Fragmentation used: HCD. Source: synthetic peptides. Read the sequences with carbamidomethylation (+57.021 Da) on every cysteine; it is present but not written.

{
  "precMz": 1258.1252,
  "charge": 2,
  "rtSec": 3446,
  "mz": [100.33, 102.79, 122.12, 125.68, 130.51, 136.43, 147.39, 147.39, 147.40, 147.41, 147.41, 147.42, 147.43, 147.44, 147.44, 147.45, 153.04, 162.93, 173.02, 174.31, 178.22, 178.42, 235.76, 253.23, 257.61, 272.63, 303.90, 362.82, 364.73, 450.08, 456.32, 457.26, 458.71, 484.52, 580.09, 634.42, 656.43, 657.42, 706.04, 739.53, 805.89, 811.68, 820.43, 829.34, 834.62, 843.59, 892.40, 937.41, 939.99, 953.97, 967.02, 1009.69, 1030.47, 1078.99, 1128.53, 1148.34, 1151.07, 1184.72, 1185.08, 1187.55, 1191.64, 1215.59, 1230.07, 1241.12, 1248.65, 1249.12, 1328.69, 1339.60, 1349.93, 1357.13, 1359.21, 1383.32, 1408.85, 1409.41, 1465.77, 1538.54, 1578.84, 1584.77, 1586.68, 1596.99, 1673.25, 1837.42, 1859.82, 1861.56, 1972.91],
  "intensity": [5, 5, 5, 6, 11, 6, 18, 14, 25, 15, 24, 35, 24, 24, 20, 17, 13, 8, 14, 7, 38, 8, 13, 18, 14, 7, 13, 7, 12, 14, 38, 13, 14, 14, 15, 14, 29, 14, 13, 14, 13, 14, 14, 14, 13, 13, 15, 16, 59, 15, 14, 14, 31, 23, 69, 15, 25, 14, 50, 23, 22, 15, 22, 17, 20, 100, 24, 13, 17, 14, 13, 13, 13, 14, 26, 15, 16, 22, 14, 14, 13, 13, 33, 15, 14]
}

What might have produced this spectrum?
LTFCDSNVIHHFLCDLSPVLK (prob. 0.99)

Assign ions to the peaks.
mz,ion
456.32,y4
656.43,y6
937.41,b8
939.99,y16^2
1030.47,b17^2
1078.99,b18^2
1128.53,b19^2
1151.07,y19^2
1185.08,b20^2
1187.55,b10
1191.64,y10
1249.12,parent-18^2
1328.69,y11
1465.77,y12
1578.84,y13
1584.77,b13
1859.82,b15
1972.91,b16